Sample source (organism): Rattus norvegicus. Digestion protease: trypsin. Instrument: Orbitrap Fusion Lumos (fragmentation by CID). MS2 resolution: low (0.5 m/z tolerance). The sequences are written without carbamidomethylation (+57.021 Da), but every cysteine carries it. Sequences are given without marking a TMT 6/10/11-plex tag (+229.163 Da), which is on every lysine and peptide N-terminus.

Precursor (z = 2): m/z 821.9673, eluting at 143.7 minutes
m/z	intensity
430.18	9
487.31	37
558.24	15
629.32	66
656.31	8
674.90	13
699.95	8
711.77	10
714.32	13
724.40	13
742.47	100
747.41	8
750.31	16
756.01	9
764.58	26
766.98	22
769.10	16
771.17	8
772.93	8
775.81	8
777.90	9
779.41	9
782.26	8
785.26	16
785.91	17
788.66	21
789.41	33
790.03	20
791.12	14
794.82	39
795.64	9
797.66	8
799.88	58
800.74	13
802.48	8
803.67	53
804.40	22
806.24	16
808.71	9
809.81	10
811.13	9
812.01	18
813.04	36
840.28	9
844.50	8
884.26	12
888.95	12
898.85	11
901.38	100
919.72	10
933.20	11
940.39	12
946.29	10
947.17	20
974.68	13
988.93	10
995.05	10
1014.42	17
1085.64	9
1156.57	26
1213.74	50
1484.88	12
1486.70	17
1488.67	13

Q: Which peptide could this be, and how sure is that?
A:
1) SLGAAIPTTDLQAR	almost certain, 99%

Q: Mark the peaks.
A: 804.40 = y7, 901.38 = y8, 1014.42 = y9, 1085.64 = y10, 1213.74 = y12, 430.18 = b2, 558.24 = b4, 629.32 = b5, 742.47 = b6, 940.39 = b8, 724.40 = b6-H2O, 487.31 = y4 or b3, 1156.57 = y11 or b10, 813.04 = p-H2O++

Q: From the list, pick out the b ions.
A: b2, b4, b5, b6 and b8.